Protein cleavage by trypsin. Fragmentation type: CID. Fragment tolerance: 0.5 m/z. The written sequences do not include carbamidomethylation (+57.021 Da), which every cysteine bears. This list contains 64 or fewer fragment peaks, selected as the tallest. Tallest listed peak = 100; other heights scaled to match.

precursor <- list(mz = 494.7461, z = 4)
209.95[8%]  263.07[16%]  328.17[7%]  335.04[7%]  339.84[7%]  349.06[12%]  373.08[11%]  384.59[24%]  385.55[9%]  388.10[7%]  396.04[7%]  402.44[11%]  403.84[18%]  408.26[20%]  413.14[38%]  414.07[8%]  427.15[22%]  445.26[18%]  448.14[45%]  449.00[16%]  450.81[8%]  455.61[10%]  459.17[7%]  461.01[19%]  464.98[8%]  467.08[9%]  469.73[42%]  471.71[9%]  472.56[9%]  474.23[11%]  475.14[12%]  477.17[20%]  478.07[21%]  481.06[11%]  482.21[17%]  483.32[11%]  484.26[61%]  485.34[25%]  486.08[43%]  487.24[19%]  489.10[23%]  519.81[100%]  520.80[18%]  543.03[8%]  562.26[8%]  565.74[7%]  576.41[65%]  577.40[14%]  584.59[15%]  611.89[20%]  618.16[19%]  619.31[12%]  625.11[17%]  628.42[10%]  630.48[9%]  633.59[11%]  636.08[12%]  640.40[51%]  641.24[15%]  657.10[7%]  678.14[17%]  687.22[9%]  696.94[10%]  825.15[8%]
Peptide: EHTSELGALAAAGFAHHEK
Probability correct: 99%
Other candidates: -
Formula: C86H130N26O28 | Calculated mass: 1974.9548 Da | Precursor mass error: +0.3 ppm | Explained intensity: 34% | Bonds covered: 6 of 18 | Measured neutral mass: 1974.955 Da | Stretches of unproven order: E1-E5, A8-L9, A11-H16, H17-K19
Ions assigned:
209.95[8%](unknown)  263.07[16%](unknown)  328.17[7%](unknown)  335.04[7%](unknown)  339.84[7%](unknown)  349.06[12%](unknown)  373.08[11%](unknown)  384.59[24%](unknown)  385.55[9%](unknown)  388.10[7%](unknown)  396.04[7%](y3-NH3)  402.44[11%](unknown)  403.84[18%](unknown)  408.26[20%](unknown)  413.14[38%](y3)  414.07[8%](y3 M+1)  427.15[22%](unknown)  445.26[18%](unknown)  448.14[45%](unknown)  449.00[16%](unknown)  450.81[8%](unknown)  455.61[10%](unknown)  459.17[7%](unknown)  461.01[19%](unknown)  464.98[8%](unknown)  467.08[9%](unknown)  469.73[42%](b9(2+))  471.71[9%](unknown)  472.56[9%](unknown)  474.23[11%](unknown)  475.14[12%](unknown)  477.17[20%](unknown)  478.07[21%](unknown)  481.06[11%](unknown)  482.21[17%](unknown)  483.32[11%](unknown)  484.26[61%](y9(2+))  485.34[25%](unknown)  486.08[43%](unknown)  487.24[19%](unknown)  489.10[23%](unknown)  519.81[100%](y10(2+))  520.80[18%](unknown)  543.03[8%](unknown)  562.26[8%](unknown)  565.74[7%](unknown)  576.41[65%](y11(2+) or b12(2+))  577.40[14%](unknown)  584.59[15%](unknown)  611.89[20%](y12(2+))  618.16[19%](unknown)  619.31[12%](unknown)  625.11[17%](unknown)  628.42[10%](unknown)  630.48[9%](unknown)  633.59[11%](unknown)  636.08[12%](unknown)  640.40[51%](y13(2+))  641.24[15%](unknown)  657.10[7%](unknown)  678.14[17%](unknown)  687.22[9%](unknown)  696.94[10%](y14(2+))  825.15[8%](unknown)